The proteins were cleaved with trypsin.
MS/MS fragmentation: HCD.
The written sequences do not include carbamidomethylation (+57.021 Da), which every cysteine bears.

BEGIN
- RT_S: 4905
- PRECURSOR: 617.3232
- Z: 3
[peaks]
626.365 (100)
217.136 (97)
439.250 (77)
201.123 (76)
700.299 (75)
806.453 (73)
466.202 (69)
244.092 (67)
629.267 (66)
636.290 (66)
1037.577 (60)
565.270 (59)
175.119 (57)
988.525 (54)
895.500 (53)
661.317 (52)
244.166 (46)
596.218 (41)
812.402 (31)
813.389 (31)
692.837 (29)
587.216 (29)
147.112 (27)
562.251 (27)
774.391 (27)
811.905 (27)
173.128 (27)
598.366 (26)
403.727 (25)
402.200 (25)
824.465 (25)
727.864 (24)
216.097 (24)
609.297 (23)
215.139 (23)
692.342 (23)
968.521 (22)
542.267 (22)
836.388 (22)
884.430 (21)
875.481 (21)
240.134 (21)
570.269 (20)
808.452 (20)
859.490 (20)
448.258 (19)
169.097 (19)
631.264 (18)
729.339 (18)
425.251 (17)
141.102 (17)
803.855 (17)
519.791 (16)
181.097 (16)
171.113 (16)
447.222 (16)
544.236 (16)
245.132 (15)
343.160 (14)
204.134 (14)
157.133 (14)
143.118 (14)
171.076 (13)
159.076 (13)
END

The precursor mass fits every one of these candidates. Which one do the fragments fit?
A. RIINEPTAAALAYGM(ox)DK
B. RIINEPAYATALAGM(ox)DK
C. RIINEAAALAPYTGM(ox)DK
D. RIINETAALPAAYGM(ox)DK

Candidate A, RIINEPTAAALAYGM(ox)DK. Matched ions (b and y): 11 for A, 4 for B, 3 for C and 5 for D.

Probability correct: 0.99
Annotated peaks:
ion	m/z
y1	147.112
y4-CH4SO	402.200
b7-H2O++	403.727
b8-H2O++	439.250
b8++	448.258
y4	466.202
a5	598.366
b5	626.365
y5	629.267
y6	700.299
b7-H2O	806.453
y7	813.389
b7	824.465
y8	884.430
b8	895.500
b10	1037.577